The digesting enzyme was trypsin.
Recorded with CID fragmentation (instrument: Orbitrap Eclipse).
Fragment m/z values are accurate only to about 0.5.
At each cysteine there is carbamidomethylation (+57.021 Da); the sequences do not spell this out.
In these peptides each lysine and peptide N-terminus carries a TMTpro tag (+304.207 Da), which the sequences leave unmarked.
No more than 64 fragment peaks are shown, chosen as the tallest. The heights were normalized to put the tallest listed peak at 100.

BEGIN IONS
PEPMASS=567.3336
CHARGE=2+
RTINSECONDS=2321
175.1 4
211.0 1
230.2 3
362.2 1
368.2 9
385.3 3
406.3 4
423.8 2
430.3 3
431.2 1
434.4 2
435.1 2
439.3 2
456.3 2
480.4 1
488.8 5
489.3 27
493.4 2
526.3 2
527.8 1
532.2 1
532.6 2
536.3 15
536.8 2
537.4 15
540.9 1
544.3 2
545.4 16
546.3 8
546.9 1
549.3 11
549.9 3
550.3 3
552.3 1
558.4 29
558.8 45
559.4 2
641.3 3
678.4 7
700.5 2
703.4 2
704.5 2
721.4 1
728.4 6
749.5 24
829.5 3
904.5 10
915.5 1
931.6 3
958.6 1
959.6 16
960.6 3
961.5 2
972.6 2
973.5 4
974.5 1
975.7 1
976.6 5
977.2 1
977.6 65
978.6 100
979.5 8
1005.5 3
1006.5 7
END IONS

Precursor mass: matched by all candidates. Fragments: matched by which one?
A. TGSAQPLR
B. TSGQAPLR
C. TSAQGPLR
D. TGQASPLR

Candidate B.

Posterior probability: 99%
Fragment assignments: 175.1 (y1); 385.3 (y3); 641.3 (y6); 728.4 (y7); 406.3 (b1); 678.4 (b4); 749.5 (b5); 959.6 (b7); 368.2 (y3-NH3); 829.5 (b6-NH3); 931.6 (a7); 558.8 (p-H2O++); 960.6 (b7 iso1)